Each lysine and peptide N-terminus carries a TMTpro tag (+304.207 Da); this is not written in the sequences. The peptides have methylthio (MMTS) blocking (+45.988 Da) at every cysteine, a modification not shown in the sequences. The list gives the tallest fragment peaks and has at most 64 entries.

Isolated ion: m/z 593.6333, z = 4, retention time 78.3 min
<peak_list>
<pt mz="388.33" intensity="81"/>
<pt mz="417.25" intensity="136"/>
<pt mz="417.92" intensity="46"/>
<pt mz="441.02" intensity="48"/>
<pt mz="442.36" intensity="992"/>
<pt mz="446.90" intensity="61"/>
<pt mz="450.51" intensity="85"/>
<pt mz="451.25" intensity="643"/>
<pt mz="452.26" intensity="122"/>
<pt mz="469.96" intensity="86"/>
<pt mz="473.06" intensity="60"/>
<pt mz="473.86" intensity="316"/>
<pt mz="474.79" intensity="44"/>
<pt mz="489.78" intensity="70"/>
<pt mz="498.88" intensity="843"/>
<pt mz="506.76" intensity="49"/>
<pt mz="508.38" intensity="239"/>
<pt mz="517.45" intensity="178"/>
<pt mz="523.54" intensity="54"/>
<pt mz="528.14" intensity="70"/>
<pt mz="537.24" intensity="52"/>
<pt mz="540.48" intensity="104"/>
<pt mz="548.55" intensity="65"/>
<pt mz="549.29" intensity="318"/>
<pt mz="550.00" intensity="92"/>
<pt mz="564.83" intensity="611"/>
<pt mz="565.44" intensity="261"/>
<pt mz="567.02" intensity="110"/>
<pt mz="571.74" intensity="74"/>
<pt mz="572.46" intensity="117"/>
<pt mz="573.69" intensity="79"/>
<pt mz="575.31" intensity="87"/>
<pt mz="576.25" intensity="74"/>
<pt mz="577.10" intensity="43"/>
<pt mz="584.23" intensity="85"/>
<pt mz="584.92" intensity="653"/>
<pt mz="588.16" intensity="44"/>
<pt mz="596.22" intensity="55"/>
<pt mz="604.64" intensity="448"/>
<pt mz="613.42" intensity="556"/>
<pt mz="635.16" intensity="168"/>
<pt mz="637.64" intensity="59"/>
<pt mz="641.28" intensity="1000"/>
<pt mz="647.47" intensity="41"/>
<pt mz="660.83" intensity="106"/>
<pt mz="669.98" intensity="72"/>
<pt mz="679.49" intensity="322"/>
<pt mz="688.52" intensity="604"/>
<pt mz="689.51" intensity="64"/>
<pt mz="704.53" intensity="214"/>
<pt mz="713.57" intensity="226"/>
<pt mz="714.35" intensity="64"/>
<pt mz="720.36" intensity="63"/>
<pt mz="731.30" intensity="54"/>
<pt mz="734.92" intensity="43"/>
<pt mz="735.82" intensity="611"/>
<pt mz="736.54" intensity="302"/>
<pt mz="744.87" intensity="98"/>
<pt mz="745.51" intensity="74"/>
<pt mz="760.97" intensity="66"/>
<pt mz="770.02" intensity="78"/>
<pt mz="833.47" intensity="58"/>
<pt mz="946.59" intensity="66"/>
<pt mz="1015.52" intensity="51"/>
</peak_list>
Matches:
1. TVSQIISLQTLKK (0.99)
Modifications: only the fixed ones
Elemental formula: C89[13C]21H194N20[15N]6O29
Theoretical neutral mass: 2370.5032 Da
Mass error: +0.4 ppm
Bonds covered: 8 of 12
Order not shown by the fragments: T1-Q4, Q9-T10
Peak assignments:
442.36  y2(2+)
498.88  y3(2+)
451.25  y1
564.83  b8-18(2+)
688.52  b10(2+)
613.42  y5(2+)
679.49  b10-18(2+)
473.86  b6(2+)
713.57  y7(2+)
704.53  y7-18(2+)
517.45  b7(2+)
452.26  y1+i
744.87  b11(2+)
770.02  y8(2+)
669.98  y6(2+)
946.59  b6
720.36  b4
833.47  b5

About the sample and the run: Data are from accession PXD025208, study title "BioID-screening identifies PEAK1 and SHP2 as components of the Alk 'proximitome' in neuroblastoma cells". Organism(s): Homo sapiens. Recorded for this sample: strain: neuroblastoma cell line expressing inducible ALK-BirA*; material: cells; extract: streptavidin pull-down of biotinylated proteins. Digestion protease: trypsin. For these measurements the instrument was Orbitrap Fusion Lumos and fragmentation was done by CID. Fragment tolerance: 0.5 m/z.